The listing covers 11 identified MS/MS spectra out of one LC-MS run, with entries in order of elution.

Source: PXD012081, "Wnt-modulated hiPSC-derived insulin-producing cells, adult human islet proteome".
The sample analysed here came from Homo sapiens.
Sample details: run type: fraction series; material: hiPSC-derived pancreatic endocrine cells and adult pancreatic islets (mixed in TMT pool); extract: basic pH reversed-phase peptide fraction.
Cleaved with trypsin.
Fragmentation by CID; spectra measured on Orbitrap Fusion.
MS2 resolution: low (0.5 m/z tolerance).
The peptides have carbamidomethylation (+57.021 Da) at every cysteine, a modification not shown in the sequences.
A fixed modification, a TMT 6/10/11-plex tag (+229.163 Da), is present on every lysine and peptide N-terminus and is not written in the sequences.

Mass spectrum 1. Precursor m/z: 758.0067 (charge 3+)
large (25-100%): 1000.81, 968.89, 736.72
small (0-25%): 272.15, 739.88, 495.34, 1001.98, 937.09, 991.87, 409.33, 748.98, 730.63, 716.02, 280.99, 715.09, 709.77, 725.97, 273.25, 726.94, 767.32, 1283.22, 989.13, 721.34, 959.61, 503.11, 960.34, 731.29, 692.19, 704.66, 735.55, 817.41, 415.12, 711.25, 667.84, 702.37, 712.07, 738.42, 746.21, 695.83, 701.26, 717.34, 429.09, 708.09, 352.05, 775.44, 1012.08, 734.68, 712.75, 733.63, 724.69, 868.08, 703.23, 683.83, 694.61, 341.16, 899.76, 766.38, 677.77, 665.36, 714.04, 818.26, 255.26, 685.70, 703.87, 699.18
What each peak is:
  272.15 y2 +PR
  1283.22 y12
  409.33 b3^2+ +KDD
  495.34 b5^2+ +GD
  748.98 b10^2+
  1000.81 b15^2+
  739.88 b10-H2O^2+
  991.87 b15-H2O^2+
Leading candidate: KDDGDSM[Oxidation]CGGPGM[Oxidation]SDPR (0.90)

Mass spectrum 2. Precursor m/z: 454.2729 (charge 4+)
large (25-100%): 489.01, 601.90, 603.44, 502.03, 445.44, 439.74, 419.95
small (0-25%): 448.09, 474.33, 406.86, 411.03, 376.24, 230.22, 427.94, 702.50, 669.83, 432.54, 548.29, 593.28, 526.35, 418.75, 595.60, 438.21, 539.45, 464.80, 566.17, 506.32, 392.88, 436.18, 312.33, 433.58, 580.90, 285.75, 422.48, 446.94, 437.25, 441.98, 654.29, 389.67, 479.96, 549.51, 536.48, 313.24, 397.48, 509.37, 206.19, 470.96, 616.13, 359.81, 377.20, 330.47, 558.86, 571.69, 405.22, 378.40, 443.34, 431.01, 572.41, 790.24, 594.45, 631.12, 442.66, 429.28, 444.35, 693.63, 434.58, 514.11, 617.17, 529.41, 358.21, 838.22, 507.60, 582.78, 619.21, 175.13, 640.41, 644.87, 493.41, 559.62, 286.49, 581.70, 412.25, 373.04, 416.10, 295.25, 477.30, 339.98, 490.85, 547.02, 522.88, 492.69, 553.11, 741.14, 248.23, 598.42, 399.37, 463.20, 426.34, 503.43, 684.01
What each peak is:
  175.13 y1 +R
  526.35 y4 +DVH
  654.29 y5 +Q
  419.95 y7^2+ +PS
  506.32 b2 +LY
  489.01 b4^2+ +LK
  702.50 b8^2+
  411.03 y3 or y7-H2O^2+
Leading candidate: LYLKPSQDVHR (0.99)

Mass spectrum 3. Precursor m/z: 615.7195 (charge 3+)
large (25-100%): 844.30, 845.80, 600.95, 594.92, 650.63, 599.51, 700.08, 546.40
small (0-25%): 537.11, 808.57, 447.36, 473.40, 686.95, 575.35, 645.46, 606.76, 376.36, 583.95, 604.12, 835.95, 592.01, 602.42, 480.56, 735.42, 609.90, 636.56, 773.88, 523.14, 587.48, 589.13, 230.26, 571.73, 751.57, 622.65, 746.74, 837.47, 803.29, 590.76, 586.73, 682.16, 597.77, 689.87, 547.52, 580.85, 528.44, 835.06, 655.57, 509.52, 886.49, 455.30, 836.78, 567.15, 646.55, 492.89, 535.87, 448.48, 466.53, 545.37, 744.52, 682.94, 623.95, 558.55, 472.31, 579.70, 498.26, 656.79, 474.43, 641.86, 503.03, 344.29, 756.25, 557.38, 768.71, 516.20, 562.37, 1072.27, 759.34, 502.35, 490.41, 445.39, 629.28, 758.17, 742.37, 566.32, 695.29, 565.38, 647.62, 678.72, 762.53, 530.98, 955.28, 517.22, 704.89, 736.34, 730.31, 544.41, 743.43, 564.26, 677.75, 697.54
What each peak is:
  376.36 y1 +K
  447.36 y2 +A
  546.40 y3 +V
  645.46 y4 +V
  686.95 y8^2+
  751.57 y9^2+ +E
  344.29 b1 +N
  473.40 b2 +E
  602.42 b3 +E
  480.56 b4^2+ +K
  537.11 b5^2+ +L
  600.95 b6^2+ +Q
  650.63 b7^2+ +V
  700.08 b8^2+ +V
  735.42 b9^2+ +A
  455.30 b2-H2O
  592.01 b6-H2O^2+
  609.90 prec-H2O^3+
  448.48 y2 isotope
  474.43 b2 isotope
  547.52 y3 isotope
  646.55 y4 isotope
Leading candidate: NEEKLQVVAK (0.99)

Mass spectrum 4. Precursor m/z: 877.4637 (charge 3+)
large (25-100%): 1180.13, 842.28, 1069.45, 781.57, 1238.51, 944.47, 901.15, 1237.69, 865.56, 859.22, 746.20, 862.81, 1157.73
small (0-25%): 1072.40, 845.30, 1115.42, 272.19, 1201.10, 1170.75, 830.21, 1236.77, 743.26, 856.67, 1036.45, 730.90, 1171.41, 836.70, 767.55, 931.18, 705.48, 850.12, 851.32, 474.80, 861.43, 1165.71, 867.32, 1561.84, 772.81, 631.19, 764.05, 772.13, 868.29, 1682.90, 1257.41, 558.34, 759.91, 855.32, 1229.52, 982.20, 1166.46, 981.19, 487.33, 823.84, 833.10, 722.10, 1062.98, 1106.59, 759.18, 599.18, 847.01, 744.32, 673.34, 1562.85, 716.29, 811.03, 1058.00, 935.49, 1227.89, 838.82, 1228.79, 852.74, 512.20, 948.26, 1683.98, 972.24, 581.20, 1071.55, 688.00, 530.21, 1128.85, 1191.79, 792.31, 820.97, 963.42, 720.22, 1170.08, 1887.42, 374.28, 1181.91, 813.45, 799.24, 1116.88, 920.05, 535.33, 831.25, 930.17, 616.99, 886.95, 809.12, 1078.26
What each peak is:
  272.19 y2 +PR
  743.26 y7
  972.24 y10 +AAS
  1069.45 y11 +P
  535.33 y11^2+
  1257.41 y13 +ST
  1682.90 y17
  842.28 y17^2+
  920.05 y18^2+ +R
  963.42 y19^2+ +S
  1157.73 y23^2+
  374.28 b2 +SG
  487.33 b3 +L
  558.34 b4 +A
  705.48 b5 +F
  792.31 b6 +S
  474.80 b7^2+ +R
  631.19 b10^2+ +PSQ
  730.90 b12^2+ +LS
  1561.84 b13 +T
  781.57 b13^2+
  865.56 b15^2+ +PA
  944.47 b17^2+ +AS
  1036.45 b19^2+ +PS
  1180.13 b22^2+ +ASE
  856.67 b15-H2O^2+
  772.81 b13-NH3^2+ or b13-H2O^2+
  830.21 y8 or b14^2+
  901.15 b16^2+ or y9
  1072.40 y21^2+ or b20^2+
  1115.42 b21^2+ or b9-NH3
  1171.41 b22-H2O^2+ or b22-NH3^2+
  744.32 y7 isotope
  1562.85 b13 isotope
  1683.98 y17 isotope
Leading candidate: SGLAFSRPSQLSTPAASPSASEPR (0.99)

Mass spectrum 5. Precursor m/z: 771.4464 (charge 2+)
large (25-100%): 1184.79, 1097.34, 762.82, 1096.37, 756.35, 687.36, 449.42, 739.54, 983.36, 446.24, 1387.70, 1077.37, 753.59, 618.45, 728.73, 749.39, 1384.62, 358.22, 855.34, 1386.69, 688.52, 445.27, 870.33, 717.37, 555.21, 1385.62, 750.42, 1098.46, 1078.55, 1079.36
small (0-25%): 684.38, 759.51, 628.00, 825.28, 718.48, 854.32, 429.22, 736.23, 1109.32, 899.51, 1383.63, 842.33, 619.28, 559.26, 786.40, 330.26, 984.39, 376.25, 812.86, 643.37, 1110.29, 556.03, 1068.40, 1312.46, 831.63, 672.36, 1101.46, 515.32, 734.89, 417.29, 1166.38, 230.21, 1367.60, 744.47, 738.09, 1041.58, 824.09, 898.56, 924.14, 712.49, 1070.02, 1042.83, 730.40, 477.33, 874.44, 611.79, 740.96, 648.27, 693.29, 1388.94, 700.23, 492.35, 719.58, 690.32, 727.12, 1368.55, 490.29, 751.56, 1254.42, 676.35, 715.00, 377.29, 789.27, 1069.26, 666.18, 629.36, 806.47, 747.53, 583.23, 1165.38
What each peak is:
  446.24 y4
  559.26 y5 +L
  672.36 y6 +L
  786.40 y7 +N
  899.51 y8 +L
  1097.34 y10 +PT
  1184.79 y11 +S
  358.22 b1 +Q
  445.27 b2 +S
  643.37 b4 +PT
  756.35 b5 +L
  870.33 b6 +N
  983.36 b7 +L
  1096.37 b8 +L
  1367.60 b11 +PSS
  330.26 a1
  417.29 a2
  984.39 b7 isotope
  1098.46 y10 isotope
  1368.55 b11 isotope
Leading candidate: QSPTLNLLPSSR (0.99)

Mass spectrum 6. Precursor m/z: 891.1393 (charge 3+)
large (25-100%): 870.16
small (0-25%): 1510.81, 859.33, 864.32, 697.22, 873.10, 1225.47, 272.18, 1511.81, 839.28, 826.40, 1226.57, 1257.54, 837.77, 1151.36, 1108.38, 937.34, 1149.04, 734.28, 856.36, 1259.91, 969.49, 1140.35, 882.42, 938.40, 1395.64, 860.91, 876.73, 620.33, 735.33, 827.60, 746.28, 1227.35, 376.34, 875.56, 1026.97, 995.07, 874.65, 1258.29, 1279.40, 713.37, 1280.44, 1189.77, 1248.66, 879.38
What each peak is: none
Leading candidate: YNINPVSM[Oxidation]DICKQEEK (0.90)

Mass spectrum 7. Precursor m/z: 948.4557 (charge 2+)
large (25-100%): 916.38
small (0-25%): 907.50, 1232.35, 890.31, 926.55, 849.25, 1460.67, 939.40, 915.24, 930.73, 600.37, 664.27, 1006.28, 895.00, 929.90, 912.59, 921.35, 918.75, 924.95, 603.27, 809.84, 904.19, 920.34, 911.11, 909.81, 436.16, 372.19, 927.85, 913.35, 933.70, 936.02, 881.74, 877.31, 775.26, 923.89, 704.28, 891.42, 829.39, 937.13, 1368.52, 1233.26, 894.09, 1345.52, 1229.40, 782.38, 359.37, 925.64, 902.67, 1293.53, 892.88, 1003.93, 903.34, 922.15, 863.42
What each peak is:
  664.27 y5
  1006.28 y8 +NLD
  603.27 b3 +EML
  890.31 b6 +TAD
  1232.35 b9 +NLD
  1460.67 b11 +ID
  939.40 prec-H2O^2+
  891.42 b6 isotope
  1233.26 b9 isotope
Leading candidate: EMLTADNLDIDNM[Oxidation]R (0.90)

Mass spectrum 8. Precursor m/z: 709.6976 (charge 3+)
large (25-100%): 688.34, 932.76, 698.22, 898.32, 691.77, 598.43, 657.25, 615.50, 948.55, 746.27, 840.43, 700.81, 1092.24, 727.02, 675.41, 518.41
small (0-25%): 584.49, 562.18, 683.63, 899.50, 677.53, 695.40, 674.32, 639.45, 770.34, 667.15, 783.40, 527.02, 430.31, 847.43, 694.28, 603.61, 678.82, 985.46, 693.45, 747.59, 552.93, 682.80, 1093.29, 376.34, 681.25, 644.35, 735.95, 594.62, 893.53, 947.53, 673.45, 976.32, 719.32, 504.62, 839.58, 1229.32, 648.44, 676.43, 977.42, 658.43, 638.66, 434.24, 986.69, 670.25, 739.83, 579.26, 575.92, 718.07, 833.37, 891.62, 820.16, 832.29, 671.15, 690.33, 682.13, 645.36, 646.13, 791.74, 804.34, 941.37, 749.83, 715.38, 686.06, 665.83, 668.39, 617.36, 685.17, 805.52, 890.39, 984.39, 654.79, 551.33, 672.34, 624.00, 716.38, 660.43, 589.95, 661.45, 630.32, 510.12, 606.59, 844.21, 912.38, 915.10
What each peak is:
  434.24 y3 +MQR
  562.18 y4 +Q
  675.41 y5 +L
  746.27 y6 +A
  1092.24 y8 +CW
  1229.32 y9 +H
  615.50 y9^2+
  735.95 y11^2+ +LQ
  657.25 b4
  770.34 b5 +L
  898.32 b6 +Q
  518.41 b7^2+ +H
  598.43 b8^2+ +C
  691.77 b9^2+ +W
  727.02 b10^2+ +A
  783.40 b11^2+ +L
  847.43 b12^2+ +Q
  658.43 b4 isotope
  676.43 y5 isotope
  899.50 b6 isotope
  1093.29 y8 isotope
Leading candidate: VQAELQHCWALQMQR (0.99)

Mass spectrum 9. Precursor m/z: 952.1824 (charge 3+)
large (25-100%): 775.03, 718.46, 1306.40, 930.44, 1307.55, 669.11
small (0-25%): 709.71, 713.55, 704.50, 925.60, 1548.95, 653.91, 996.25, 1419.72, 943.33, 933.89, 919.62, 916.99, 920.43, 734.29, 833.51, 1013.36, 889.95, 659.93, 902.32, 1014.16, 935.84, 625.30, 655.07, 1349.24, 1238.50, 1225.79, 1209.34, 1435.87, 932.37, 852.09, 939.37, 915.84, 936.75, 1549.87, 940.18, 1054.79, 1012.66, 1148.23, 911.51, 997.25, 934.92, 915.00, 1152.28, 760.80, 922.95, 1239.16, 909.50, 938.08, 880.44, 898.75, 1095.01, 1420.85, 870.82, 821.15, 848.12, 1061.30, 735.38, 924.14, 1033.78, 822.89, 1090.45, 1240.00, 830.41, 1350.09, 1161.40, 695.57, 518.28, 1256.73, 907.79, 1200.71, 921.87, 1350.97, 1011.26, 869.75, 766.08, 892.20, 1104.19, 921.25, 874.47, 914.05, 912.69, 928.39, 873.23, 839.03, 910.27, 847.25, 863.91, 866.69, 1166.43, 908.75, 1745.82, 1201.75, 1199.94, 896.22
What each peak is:
  518.28 y4
  734.29 y6 +SE
  833.51 y7 +V
  996.25 y8 +Y
  1306.40 y12
  653.91 y12^2+
  1419.72 y13 +L
  1256.73 y20^2+
  669.11 b7^2+
  1435.87 b8 +V
  718.46 b8^2+
  1548.95 b9 +L
  775.03 b9^2+
  852.09 b11^2+ +PG
  930.44 b13^2+ +GV
  735.38 y6 isotope
  997.25 y8 isotope
  1307.55 y12 isotope
  1420.85 y13 isotope
  1549.87 b9 isotope
Leading candidate: LKFQNCSVLPGGVYVSETQNR (0.99)

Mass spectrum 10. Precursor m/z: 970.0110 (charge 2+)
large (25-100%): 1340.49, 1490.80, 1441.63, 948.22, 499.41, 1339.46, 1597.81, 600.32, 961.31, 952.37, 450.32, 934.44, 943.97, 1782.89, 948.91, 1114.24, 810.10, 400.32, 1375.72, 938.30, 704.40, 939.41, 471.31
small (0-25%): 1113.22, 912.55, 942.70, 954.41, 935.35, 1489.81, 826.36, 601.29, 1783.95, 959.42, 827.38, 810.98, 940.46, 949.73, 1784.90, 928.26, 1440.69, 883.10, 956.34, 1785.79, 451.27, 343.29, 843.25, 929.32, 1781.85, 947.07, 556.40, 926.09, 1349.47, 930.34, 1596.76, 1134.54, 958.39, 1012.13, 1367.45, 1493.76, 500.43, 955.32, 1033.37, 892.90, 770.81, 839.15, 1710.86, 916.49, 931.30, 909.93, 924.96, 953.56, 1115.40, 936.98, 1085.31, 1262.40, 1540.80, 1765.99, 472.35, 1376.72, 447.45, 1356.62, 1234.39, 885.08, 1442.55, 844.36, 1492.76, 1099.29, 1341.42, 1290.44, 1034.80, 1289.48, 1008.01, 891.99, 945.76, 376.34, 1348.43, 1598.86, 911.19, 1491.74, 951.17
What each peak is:
  450.32 y3 +QFR
  928.26 y7
  1339.46 y11
  1440.69 y12 +T
  1596.76 y14 +GV
  343.29 b1 +L
  400.32 b2 +G
  499.41 b3 +V
  600.32 b4 +T
  826.36 b6 +PE
  1489.81 b12
  471.31 a3
  961.31 prec-H2O^2+
  451.27 y3 isotope
  500.43 b3 isotope
  601.29 b4 isotope
Leading candidate: LGVTPEGQSYLDQFR (0.99)

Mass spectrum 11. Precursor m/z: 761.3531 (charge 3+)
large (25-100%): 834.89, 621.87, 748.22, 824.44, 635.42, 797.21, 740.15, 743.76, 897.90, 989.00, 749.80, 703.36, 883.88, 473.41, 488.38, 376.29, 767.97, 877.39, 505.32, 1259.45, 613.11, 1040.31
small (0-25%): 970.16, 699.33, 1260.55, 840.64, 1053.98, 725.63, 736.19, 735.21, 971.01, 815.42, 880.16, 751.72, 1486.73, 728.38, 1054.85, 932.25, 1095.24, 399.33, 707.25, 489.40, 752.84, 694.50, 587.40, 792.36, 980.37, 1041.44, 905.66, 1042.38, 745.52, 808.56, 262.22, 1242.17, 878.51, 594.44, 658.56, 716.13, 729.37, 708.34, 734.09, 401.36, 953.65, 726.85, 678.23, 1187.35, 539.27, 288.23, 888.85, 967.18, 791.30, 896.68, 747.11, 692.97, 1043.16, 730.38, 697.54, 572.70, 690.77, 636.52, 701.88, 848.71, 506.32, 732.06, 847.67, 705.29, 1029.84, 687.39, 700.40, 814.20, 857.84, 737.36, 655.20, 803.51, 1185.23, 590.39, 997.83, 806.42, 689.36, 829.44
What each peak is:
  288.23 y2 +IR
  401.36 y3 +I
  488.38 y4 +S
  635.42 y5 +F
  748.22 y6 +I
  877.39 y7 +E
  1040.31 y8 +Y
  1187.35 y9 +M[Oxidation]
  594.44 y9^2+
  658.56 y10^2+ +Q
  701.88 y11^2+ +S
  678.23 b3 +CQC
  880.16 b5 +SD
  967.18 b6 +S
  1095.24 b7 +Q
  621.87 b8^2+ +M[Oxidation]
  703.36 b9^2+ +Y
  767.97 b10^2+ +E
  824.44 b11^2+ +I
  897.90 b12^2+ +F
  997.83 b14^2+ +SI
  747.11 b4-H2O
  815.42 b11-H2O^2+
  989.00 b14-H2O^2+
  489.40 y4 isotope
  636.52 y5 isotope
  878.51 y7 isotope
  1041.44 y8 isotope
Leading candidate: CQCSDSQM[Oxidation]YEIFSIIR (0.90)